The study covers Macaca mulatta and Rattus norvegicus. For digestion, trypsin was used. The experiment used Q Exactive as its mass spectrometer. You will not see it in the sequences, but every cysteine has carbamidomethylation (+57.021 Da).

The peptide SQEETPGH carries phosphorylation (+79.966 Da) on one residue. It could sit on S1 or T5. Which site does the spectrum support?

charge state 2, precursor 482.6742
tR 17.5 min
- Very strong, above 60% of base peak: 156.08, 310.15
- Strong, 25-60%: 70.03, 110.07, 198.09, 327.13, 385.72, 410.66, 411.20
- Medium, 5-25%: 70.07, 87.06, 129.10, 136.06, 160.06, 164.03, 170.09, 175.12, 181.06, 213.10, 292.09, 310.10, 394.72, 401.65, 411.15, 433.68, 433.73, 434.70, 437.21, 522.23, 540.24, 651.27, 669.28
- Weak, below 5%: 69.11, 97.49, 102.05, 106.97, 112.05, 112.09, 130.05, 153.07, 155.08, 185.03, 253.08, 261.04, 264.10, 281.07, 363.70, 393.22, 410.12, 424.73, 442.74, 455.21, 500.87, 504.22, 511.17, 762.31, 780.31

The fragment evidence, y5 at 540.24 and y6 at 669.28, agrees with S1 but not with T5. The site of modification is S1; the peptide is S[+79.9663]QEETPGH.

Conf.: 0.99
Peaks accounted for:
m/z 156.08: y1
m/z 213.10: y2
m/z 310.15: y3
m/z 540.24: y5
m/z 669.28: y6
m/z 522.23: y5-H2O
m/z 651.27: y6-H2O
m/z 780.31: y7-NH3
m/z 198.09: b2-H3PO4
m/z 327.13: b3-H3PO4
m/z 433.68: p-H3PO4++
m/z 155.08: internal-PG
m/z 70.07: immonium P
m/z 102.05: immonium E
m/z 110.07: immonium H